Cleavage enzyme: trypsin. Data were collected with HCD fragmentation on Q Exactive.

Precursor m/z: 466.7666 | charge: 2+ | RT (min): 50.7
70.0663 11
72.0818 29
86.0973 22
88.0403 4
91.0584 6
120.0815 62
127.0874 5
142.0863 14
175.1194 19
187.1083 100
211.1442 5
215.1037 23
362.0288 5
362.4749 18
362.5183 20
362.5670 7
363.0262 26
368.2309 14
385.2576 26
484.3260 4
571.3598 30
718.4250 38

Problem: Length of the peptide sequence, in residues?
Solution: It contains 8 residues.

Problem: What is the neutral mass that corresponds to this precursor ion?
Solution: 931.519 Da; that is (m/z − 1.00728) times 2.

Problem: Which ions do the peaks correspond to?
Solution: y1 +R (175.1194) | y3 +PL (385.2576) | y4 +V (484.3260) | y5 +S (571.3598) | y6 +F (718.4250) | b2 +DV (215.1037) | y3-NH3 (368.2309) | a1 (88.0403) | a2 (187.1083) | int(PL) (211.1442) | P immonium (70.0663) | V immonium (72.0818) | L/I immonium (86.0973) | F immonium (120.0815)

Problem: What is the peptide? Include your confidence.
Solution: DVFSVPLR - near certain

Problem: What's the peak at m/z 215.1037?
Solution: Peak m/z 215.1037 -> b2: the first 2 residues (DV), charge 1+.